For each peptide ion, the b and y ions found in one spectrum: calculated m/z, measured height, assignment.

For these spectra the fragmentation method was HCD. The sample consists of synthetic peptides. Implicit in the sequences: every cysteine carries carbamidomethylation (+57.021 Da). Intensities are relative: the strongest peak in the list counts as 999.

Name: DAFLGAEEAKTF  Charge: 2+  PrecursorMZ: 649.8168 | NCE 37
166.09	280	y1
187.07	699	b2
267.13	290	y2
334.14	999	b3
395.23	440	y3
447.22	30	b4
466.27	200	y4
504.25	40	b5
575.28	20	b6
595.31	70	y5
704.33	10	b7
724.35	50	y6
795.39	60	y7
833.37	10	b8
852.41	300	y8
965.49	90	y9
1112.56	10	y10
1133.55	20	b11

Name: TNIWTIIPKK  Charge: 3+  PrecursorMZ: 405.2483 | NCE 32
147.11	100	y1
186.63	40	y3^2
216.10	330	b2
275.21	150	y2
329.18	110	b3
372.26	999	y3
443.28	10	y7^2
485.34	250	y4
515.26	30	b4
598.43	70	y5
616.31	50	b5
699.48	160	y6
885.56	80	y7

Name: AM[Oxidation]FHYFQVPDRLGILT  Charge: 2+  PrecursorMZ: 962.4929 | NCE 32
120.07	20	y1
219.08	190	b2
233.15	40	y2
366.15	100	b3
503.21	400	b4
556.33	20	y10^2
666.27	260	b5
672.44	300	y6
704.83	30	b11^2
779.92	210	y13^2
787.47	30	y7
789.88	110	b13^2
813.34	120	b6
846.42	110	b14^2
853.46	60	y14^2
884.52	999	y8
902.96	60	b15^2
941.40	130	b7
983.59	300	y9
1040.47	170	b8
1111.65	290	y10
1258.72	789	y11
1421.78	539	y12
1558.84	110	y13
1705.91	50	y14

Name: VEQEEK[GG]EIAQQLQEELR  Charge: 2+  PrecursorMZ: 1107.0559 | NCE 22
175.12	160	y1
288.20	180	y2
417.25	190	y3
546.29	290	y4
615.26	100	b5
674.35	330	y5
787.43	230	y6
857.40	270	b6
864.45	100	y13^2
915.49	460	y7
928.97	140	y14^2
986.44	300	b7
993.00	440	y15^2
1043.55	509	y8
1099.53	819	b8
1114.59	999	y9
1170.56	480	b9
1227.67	230	y10
1298.62	260	b10
1356.71	390	y11
1426.68	170	b11
1539.76	140	b12
1667.82	90	b13

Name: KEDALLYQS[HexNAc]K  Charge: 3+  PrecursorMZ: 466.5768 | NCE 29
147.11	441	y1
258.14	382	b2
373.17	558	b3
417.22	59	b7^2
444.21	352	b4
557.29	823	b5
670.38	999	b6
833.44	558	b7
961.50	411	b8